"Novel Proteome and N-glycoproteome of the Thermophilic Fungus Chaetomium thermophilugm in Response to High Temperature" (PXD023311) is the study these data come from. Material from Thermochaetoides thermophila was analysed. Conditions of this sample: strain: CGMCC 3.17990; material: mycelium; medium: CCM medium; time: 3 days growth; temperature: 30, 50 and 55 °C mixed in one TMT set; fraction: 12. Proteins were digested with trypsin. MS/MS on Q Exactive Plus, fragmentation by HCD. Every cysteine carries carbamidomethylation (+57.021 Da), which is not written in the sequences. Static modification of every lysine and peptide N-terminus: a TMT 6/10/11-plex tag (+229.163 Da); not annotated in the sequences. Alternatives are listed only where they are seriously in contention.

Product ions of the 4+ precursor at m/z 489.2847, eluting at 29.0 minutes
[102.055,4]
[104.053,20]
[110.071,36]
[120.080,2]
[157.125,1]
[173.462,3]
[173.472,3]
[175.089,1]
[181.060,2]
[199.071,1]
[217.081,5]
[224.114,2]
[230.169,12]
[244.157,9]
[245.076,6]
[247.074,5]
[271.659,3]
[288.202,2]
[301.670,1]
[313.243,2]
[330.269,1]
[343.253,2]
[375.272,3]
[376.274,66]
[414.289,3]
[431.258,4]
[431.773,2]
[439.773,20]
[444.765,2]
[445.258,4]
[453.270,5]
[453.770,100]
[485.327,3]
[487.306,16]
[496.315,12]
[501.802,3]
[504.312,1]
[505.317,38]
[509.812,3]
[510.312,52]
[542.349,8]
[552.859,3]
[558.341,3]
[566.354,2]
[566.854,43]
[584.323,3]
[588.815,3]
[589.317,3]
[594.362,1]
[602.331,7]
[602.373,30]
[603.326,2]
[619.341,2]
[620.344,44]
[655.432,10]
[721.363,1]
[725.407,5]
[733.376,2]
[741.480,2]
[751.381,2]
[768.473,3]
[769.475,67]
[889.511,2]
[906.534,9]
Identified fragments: 376.274 y1 +K; 505.317 y2 +E; 620.344 y3 +D; 751.381 y4 +M; 343.253 b1 +L; 414.289 b2 +A; 485.327 b3 +A; 542.349 b4 +G; 655.432 b5 +L; 769.475 b6 +N; 906.534 b7 +H; 453.770 b7++; 510.312 b8++ +I; 566.854 b9++ +L; 602.373 b10++ +A; 725.407 b12++ +MD; 487.306 y2-H2O; 244.157 y2-H2O++; 602.331 y3-H2O; 301.670 y3-H2O++; 733.376 y4-H2O; 584.323 y8-H2O++; 889.511 b7-NH3; 444.765 b7-H2O++; 445.258 b7-NH3++; 501.802 b8-NH3++; 558.341 b9-NH3++; 741.480 a6; 217.081 DE-CO internal; 245.076 DE internal; 247.074 MD internal; 102.055 E immonium; 104.053 M immonium; 110.071 H immonium; 230.169 whole tag
Possible identities:
  LAAGLNHILAMDEK | 0.99
Modified residues: only the fixed ones; Monoisotopic mass: 1953.1123 Da; Matched intensity: 87%; Species: Chaetomium thermophilum; Measured neutral mass: 1953.110 Da; Order not shown by the fragments: none